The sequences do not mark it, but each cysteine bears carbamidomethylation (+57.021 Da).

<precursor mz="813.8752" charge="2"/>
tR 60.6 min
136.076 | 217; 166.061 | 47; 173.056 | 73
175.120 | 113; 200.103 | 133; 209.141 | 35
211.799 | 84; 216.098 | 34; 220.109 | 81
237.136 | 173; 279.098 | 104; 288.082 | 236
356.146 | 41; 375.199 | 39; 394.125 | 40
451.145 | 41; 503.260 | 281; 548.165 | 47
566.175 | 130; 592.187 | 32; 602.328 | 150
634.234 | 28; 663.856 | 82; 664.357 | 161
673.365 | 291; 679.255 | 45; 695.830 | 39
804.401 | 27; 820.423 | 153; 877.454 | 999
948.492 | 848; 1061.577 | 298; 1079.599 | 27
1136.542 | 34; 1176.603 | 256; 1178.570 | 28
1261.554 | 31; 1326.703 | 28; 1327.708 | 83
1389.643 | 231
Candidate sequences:
1. DGDYDLAGFAVGAAER: very strong
Modifications: none
Precursor mass error: +2.3 ppm
Backbone bonds with an ion: 11 of 15
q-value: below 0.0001
Protein: Phosphoribosylformylglycinamidine cyclo-ligase (purM, Q57E30)
Position in protein: 158-173
Organism: Brucella abortus
Precursor neutral mass: 1625.736 Da
Order not shown by the fragments: D1-G2, G8-F9, G12-A13, A14-E15
Fragment ions:
136.08	immonium Y
173.06	b(2)
175.12	y(1)
200.10	GAA internal
279.10	DY internal
288.08	b(3)
375.20	y(3)
394.13	DYD internal
451.15	b(4)
503.26	y(5)
548.17	b(5)-H2O
566.18	b(5)
602.33	y(6)
673.37	y(7)
679.26	b(6)
877.45	y(9)
948.49	y(10)
1061.58	y(11)
1176.60	y(12)

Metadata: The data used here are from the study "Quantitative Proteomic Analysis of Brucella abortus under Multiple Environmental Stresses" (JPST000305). Material from Brucella abortus was analysed. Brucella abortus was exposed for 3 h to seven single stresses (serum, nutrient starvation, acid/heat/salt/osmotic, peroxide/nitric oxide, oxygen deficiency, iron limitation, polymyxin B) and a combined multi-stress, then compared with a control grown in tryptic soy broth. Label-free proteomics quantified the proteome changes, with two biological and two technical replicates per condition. Recorded for this sample: strain: 104-M; material: cells. Digested with trypsin. The mass spectrometer was Q Exactive.